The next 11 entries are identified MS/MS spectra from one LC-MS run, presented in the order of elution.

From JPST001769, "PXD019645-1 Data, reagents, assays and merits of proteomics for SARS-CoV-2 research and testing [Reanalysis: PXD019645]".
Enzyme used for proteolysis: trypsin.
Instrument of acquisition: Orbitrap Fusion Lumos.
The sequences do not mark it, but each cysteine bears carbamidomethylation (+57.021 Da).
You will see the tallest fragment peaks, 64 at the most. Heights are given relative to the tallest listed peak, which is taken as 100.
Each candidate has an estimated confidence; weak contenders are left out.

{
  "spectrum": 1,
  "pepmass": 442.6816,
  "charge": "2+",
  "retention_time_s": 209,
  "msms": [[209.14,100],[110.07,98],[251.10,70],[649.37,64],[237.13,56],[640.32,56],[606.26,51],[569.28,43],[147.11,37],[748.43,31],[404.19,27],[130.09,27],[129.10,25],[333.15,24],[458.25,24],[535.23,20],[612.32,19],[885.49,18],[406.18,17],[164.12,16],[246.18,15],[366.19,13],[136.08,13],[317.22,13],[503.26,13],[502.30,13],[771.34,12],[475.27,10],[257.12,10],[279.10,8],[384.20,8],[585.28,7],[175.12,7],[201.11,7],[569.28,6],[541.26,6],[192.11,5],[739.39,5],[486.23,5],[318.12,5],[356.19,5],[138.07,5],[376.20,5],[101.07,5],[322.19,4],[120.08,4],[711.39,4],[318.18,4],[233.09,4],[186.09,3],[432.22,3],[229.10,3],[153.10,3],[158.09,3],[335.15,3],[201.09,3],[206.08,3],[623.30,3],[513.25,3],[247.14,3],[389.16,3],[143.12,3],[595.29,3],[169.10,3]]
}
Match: DYAEACR (confidence 99%)
Chemical formula: C35H53N11O14S; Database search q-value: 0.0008
Peak labels: a2+ at 251.10 | y5+ at 606.26 | y4+ at 535.23 | y3+ at 406.18 | imm. Y at 136.08 | b2+ at 279.10 | y1+ at 175.12 | y2-NH3+ at 318.12 | y1-NH3+ at 158.09 | y2+ at 335.15 | y3-NH3+ at 389.16

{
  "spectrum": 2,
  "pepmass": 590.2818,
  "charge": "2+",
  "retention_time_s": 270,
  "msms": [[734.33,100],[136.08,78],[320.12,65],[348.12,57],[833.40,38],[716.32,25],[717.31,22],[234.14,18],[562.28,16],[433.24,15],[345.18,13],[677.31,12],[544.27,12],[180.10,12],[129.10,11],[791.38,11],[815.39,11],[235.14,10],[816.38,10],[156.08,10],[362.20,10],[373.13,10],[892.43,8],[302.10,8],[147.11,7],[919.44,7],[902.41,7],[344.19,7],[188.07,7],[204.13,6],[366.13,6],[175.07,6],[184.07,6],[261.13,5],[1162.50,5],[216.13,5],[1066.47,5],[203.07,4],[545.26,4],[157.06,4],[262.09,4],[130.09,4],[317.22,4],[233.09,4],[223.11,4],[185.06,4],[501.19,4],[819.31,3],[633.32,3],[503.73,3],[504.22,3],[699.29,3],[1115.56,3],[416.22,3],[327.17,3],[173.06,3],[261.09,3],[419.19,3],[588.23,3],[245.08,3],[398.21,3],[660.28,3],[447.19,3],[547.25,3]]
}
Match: IM[+15.9949]QTDEEIGK (confidence 90%)
Chemical formula: C48H82N12O20S; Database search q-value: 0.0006
Peak labels: y1-H2O+ at 129.10 | y7+ at 791.38 | y1+ at 147.11 | y8+ at 919.44 | y8-NH3+ at 902.41 | y2+ at 204.13 | b2+ at 261.13 | y9+ at 1066.47 | y1-NH3+ at 130.09 | y3+ at 317.22

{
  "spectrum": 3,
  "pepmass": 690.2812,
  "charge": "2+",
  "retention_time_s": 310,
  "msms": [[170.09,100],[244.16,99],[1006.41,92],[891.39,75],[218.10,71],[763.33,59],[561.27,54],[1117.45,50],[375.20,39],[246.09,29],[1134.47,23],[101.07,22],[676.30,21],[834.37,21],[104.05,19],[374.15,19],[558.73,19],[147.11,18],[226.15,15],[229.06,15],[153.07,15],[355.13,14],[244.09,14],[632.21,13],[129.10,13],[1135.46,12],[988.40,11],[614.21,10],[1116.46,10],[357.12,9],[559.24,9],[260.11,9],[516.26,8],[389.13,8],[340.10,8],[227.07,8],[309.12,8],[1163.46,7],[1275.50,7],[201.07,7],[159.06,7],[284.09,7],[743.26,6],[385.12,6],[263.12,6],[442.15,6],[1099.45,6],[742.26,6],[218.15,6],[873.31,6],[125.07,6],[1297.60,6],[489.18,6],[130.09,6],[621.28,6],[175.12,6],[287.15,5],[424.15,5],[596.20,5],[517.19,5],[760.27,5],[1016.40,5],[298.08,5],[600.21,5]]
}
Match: NMQDGASDGEMPK (confidence 99%)
Chemical formula: C53H86N16O23S2; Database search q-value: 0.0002
Peak labels: y2+ at 244.16 | y10+ at 1006.41 | y9+ at 891.39 | a2+ at 218.10 | y7+ at 763.33 | y5+ at 561.27 | y11-NH3+ at 1117.45 | y3+ at 375.20 | b2+ at 246.09 | y11+ at 1134.47 | imm. Q at 101.07 | y6+ at 676.30 | y8+ at 834.37 | imm. M at 104.05 | b3+ at 374.15 | y11-H2O++ at 558.73 | y1+ at 147.11 | y2-H2O+ at 226.15 | b2-NH3+ at 229.06 | internal QD at 244.09 | y1-H2O+ at 129.10 | y10-H2O+ at 988.40 | y11-H2O+ at 1116.46 | b3-NH3+ at 357.12 | internal MQ at 260.11 | internal SDGE at 389.13 | b4+ at 489.18 | y1-NH3+ at 130.09 | b6-NH3+ at 600.21

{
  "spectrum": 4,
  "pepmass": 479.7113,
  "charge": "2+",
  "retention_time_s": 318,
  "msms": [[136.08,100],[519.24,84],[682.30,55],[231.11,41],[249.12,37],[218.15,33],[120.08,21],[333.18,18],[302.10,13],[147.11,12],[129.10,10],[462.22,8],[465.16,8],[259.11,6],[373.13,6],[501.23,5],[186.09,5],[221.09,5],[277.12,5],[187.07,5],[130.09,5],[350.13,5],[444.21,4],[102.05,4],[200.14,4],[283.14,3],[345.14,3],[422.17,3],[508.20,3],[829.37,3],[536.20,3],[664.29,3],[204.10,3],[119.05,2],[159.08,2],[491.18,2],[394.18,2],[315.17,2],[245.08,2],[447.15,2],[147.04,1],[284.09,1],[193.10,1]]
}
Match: EFYGEDAK (confidence 99%)
Chemical formula: C43H59N9O16; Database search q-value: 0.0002
Peak labels: imm. Y at 136.08 | y5+ at 519.24 | y6+ at 682.30 | a2+ at 249.12 | y2+ at 218.15 | imm. F at 120.08 | y3+ at 333.18 | internal GED at 302.10 | y1+ at 147.11 | y1-H2O+ at 129.10 | y4+ at 462.22 | internal YGED at 465.16 | b2-H2O+ at 259.11 | internal GEDA at 373.13 | y5-H2O+ at 501.23 | internal YG at 221.09 | b2+ at 277.12 | internal GE at 187.07 | y1-NH3+ at 130.09 | internal YGE at 350.13 | y4-H2O+ at 444.21 | a1+ at 102.05 | y2-H2O+ at 200.14 | b3-H2O+ at 422.17 | y7+ at 829.37 | y6-H2O+ at 664.29 | internal GE-CO at 159.08 | y3-H2O+ at 315.17 | internal ED at 245.08 | internal GED-H2O at 284.09 | internal YG-CO at 193.10

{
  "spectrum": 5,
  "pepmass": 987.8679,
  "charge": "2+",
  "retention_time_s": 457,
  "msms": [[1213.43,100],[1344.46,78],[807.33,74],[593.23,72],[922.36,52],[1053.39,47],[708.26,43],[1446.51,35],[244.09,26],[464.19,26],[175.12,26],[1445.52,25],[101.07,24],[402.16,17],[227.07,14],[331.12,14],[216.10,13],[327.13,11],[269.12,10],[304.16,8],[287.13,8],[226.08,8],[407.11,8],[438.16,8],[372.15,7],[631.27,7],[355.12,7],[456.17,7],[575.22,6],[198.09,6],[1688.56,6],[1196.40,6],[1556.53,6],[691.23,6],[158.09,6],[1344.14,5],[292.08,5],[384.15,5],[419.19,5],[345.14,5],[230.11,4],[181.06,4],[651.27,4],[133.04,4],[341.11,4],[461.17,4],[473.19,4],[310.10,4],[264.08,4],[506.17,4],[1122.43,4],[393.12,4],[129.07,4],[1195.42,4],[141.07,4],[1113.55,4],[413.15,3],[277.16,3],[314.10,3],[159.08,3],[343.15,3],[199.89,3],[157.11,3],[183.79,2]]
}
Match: ASQDQTMCMDVDECER (confidence 99%)
Chemical formula: C73H119N23O33S4; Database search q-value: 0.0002
Peak labels: y9+ at 1213.43 | y10+ at 1344.46 | y6+ at 807.33 | y4+ at 593.23 | b8+ at 922.36 | b9+ at 1053.39 | y5+ at 708.26 | internal QD at 244.09 | y3+ at 464.19 | y1+ at 175.12 | y11+ at 1445.52 | imm. Q at 101.07 | b4+ at 402.16 | internal SQD at 331.12 | internal SQ at 216.10 | internal DQT-H2O at 327.13 | b3-H2O+ at 269.12 | y2+ at 304.16 | b3+ at 287.13 | internal CMD at 407.11 | internal QDQ at 372.15 | b6+ at 631.27 | y4-H2O+ at 575.22 | internal SQ-H2O at 198.09 | y9-NH3+ at 1196.40 | y12-NH3+ at 1556.53 | y5-NH3+ at 691.23 | y1-NH3+ at 158.09 | internal MC at 292.08 | b4-H2O+ at 384.15 | internal DQT at 345.14 | internal QT at 230.11 | imm. C(cam) at 133.04 | internal MDVD at 461.17 | internal MC-CO at 264.08 | internal CMDV at 506.17 | y9-H2O+ at 1195.42 | b2-H2O+ at 141.07 | b2+ at 159.08 | y1-H2O+ at 157.11

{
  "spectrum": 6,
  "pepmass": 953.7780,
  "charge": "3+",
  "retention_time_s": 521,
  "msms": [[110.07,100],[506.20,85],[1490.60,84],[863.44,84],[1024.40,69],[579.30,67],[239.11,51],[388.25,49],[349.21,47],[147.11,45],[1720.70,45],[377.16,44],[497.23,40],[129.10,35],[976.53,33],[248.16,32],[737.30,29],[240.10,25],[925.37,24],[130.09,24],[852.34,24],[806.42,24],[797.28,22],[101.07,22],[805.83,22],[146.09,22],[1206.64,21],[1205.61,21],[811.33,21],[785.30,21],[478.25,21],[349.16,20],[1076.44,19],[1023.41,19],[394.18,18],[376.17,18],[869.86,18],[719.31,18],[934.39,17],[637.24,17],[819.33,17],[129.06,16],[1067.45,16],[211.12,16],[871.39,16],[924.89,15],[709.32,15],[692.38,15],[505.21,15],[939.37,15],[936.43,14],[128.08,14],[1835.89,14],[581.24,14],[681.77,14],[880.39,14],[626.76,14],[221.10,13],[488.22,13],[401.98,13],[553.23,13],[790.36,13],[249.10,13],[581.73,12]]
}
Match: QQHEMCLNHSNQFTQLGNITETTK (confidence 90%)
Chemical formula: C118H187N37O42S2; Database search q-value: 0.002
Peak labels: imm. H at 110.07 | b4-NH3+ at 506.20 | b12-NH3+ at 1490.60 | y8+ at 863.44 | b8-NH3+ at 1024.40 | y5+ at 579.30 | b2-H2O+ at 239.11 | y3+ at 349.21 | y1+ at 147.11 | b3-NH3+ at 377.16 | y1-H2O+ at 129.10 | y9+ at 976.53 | y2+ at 248.16 | b2-NH3+ at 240.10 | y1-NH3+ at 130.09 | y7+ at 806.42 | a1+ at 101.07 | y4+ at 478.25 | b8-H2O+ at 1023.41 | b3+ at 394.18 | b3-H2O+ at 376.17 | b14-NH3++ at 869.86 | b5-NH3+ at 637.24 | b13-NH3++ at 819.33 | y6+ at 692.38 | b4-H2O+ at 505.21 | b9-NH3++ at 581.24 | b11-NH3++ at 681.77

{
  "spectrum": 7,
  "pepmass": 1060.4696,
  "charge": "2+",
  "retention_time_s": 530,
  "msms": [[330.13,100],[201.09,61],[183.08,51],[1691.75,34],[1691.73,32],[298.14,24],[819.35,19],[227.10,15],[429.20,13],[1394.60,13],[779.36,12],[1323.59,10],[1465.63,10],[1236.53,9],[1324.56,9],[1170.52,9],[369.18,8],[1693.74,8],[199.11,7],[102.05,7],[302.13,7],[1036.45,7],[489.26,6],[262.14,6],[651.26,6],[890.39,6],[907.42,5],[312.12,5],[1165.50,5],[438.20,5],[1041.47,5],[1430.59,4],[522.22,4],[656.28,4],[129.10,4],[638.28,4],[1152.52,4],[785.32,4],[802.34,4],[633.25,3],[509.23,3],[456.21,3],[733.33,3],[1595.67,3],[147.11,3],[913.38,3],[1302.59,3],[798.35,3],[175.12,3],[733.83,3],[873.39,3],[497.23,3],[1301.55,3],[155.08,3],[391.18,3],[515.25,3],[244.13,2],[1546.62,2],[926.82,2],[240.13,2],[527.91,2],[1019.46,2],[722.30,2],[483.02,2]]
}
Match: [+42.0106]-SAEVPEAASAEEQKEMEDK (confidence 99%)
Chemical formula: C86H138N22O38S; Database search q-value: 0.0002
Peak labels: b3+ at 330.13 | b2+ at 201.09 | b2-H2O+ at 183.08 | y15+ at 1691.75 | internal PEA at 298.14 | internal PE at 227.10 | b4+ at 429.20 | y12+ at 1394.60 | y6+ at 779.36 | y11+ at 1323.59 | y13+ at 1465.63 | y10+ at 1236.53 | b13-NH3+ at 1324.56 | internal PEAA at 369.18 | internal PE-CO at 199.11 | a1+ at 102.05 | a3+ at 302.13 | y8+ at 1036.45 | y2+ at 262.14 | y5+ at 651.26 | y7-NH3+ at 890.39 | y7+ at 907.42 | b3-H2O+ at 312.12 | y9+ at 1165.50 | y4+ at 522.22 | y1-H2O+ at 129.10 | y5-H2O+ at 633.25 | internal PEAAS at 456.21 | y13++ at 733.33 | y1+ at 147.11 | y3+ at 391.18 | internal EEQK at 515.25 | y2-H2O+ at 244.13

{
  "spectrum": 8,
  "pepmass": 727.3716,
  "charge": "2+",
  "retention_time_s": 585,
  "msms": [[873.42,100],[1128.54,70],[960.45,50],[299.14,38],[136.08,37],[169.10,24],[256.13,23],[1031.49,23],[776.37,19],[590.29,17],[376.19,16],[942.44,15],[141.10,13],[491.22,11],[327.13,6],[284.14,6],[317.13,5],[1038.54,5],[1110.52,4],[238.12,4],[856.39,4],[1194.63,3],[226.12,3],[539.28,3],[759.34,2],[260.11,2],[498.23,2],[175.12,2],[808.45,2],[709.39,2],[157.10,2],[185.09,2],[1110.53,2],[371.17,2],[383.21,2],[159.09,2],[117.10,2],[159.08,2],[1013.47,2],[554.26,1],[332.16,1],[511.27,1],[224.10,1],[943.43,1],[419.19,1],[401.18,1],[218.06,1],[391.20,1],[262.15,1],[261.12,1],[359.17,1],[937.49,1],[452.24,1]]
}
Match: VCGVTEVGLSAYAK (confidence 90%)
Chemical formula: C63H104N16O21S; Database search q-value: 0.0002
Peak labels: imm. Y at 136.08 | b3+ at 317.13 | y10+ at 1038.54 | y12+ at 1194.63 | y5+ at 539.28 | b2+ at 260.11 | y8+ at 808.45 | y7+ at 709.39 | y10-NH3++ at 511.27 | y9+ at 937.49 | y4+ at 452.24

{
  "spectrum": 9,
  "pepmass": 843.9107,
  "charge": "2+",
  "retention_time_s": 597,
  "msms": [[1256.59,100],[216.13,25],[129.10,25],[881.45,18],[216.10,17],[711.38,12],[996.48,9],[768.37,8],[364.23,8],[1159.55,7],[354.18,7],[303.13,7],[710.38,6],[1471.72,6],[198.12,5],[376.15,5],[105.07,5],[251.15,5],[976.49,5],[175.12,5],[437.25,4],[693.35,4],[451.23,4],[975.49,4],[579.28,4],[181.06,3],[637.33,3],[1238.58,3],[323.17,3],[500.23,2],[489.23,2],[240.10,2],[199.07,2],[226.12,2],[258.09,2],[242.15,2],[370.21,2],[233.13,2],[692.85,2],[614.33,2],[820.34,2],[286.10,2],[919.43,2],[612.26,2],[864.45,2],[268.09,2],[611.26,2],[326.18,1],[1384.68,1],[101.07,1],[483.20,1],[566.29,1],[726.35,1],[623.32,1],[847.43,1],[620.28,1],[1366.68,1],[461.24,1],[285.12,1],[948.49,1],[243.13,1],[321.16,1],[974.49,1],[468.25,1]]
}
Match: SQSKPYDIMAEVYR (confidence 99%)
Chemical formula: C74H115N19O24S; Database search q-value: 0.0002
Peak labels: y10+ at 1256.59 | internal SK at 216.13 | y7+ at 881.45 | b2+ at 216.10 | y8+ at 996.48 | y6+ at 768.37 | y9+ at 1159.55 | b3+ at 303.13 | y12+ at 1471.72 | internal SK-H2O at 198.12 | internal PYD at 376.15 | y1+ at 175.12 | y3+ at 437.25 | b8-H2O++ at 451.23 | y5+ at 637.33 | y10-H2O+ at 1238.58 | internal PYDI at 489.23 | b2-NH3+ at 199.07 | y11++ at 692.85 | b3-NH3+ at 286.10 | y11+ at 1384.68 | imm. Q at 101.07 | y4+ at 566.29 | y10-NH3++ at 620.28 | y11-H2O+ at 1366.68 | b3-H2O+ at 285.12 | y2-NH3+ at 321.16

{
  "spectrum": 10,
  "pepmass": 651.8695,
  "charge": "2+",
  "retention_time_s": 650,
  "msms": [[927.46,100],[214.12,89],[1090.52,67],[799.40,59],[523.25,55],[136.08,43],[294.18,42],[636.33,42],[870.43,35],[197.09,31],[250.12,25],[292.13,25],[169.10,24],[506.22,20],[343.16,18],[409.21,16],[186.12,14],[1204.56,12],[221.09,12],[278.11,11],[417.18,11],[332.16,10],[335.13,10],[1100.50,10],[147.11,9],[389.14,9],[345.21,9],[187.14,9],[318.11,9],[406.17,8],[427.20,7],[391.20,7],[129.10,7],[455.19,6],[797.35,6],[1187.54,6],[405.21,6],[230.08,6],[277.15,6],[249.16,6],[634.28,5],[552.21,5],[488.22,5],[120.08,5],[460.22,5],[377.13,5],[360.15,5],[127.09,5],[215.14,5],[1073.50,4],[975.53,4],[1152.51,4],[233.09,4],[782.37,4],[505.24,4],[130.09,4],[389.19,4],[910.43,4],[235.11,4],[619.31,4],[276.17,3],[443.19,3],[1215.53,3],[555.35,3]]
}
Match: TLIAEGYPIPTK (confidence 90%)
Chemical formula: C61H99N13O18; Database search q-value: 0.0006
Peak labels: imm. Y at 136.08 | y1+ at 147.11 | y3+ at 345.21 | a2+ at 187.14 | y1-H2O+ at 129.10 | b2+ at 215.14 | y9+ at 975.53 | y1-NH3+ at 130.09 | y5+ at 555.35

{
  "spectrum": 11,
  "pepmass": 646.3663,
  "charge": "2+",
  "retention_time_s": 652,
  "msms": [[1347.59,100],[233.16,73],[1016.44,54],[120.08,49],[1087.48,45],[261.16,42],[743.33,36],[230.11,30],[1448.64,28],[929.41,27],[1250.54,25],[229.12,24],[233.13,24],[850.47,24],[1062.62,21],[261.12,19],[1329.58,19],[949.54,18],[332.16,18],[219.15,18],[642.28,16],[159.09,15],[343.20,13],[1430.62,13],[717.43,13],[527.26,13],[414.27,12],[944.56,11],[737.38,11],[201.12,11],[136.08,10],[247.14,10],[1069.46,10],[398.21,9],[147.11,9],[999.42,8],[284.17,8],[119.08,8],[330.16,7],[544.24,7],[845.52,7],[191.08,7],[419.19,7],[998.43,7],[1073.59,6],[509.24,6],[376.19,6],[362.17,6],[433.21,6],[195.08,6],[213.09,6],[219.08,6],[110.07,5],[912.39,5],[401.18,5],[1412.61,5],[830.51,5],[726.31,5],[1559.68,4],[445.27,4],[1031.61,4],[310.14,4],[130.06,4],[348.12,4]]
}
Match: TQLVLYENALK (confidence 90%)
Chemical formula: C59H98N14O18; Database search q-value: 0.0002
Peak labels: b2+ at 230.11 | y7+ at 850.47 | y9+ at 1062.62 | y8+ at 949.54 | b3+ at 343.20 | y6+ at 737.38 | imm. Y at 136.08 | y1+ at 147.11 | b2-NH3+ at 213.09 | y4+ at 445.27